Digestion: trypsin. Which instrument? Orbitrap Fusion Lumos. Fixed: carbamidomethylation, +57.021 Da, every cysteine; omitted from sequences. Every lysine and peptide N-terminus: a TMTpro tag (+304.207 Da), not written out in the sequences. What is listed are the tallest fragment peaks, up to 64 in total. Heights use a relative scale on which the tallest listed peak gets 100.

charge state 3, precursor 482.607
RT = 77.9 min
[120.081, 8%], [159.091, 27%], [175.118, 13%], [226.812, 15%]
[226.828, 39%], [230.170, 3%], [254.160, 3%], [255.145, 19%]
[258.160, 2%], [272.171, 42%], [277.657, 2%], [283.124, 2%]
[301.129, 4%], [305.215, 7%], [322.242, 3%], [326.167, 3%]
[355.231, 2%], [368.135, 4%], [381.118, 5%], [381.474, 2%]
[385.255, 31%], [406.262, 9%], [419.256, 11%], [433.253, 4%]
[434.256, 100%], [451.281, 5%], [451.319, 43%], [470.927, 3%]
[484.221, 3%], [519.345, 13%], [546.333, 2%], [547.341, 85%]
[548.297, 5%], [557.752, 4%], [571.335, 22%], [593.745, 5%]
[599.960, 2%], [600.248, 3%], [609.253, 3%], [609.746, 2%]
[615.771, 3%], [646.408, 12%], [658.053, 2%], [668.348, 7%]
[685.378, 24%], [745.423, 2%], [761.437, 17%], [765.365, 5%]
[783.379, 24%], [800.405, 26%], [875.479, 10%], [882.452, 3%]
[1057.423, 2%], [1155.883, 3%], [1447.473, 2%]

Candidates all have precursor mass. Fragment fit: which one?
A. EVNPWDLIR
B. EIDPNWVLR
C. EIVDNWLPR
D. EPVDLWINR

C, namely EIVDNWLPR.

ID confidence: high
Peak annotations: 159.091 -> imm. W; 175.118 -> y1; 254.160 -> y2-H2O; 255.145 -> y2-NH3; 272.171 -> y2; 277.657 -> y4-NH3++; 301.129 -> internal NW; 305.215 -> tag ion; 385.255 -> y3; 406.262 -> a1; 434.256 -> b1; 519.345 -> a2; 547.341 -> b2; 571.335 -> y4; 646.408 -> b3; 668.348 -> y5-NH3; 685.378 -> y5; 761.437 -> b4; 783.379 -> y6-NH3; 800.405 -> y6; 875.479 -> b5; 882.452 -> y7-NH3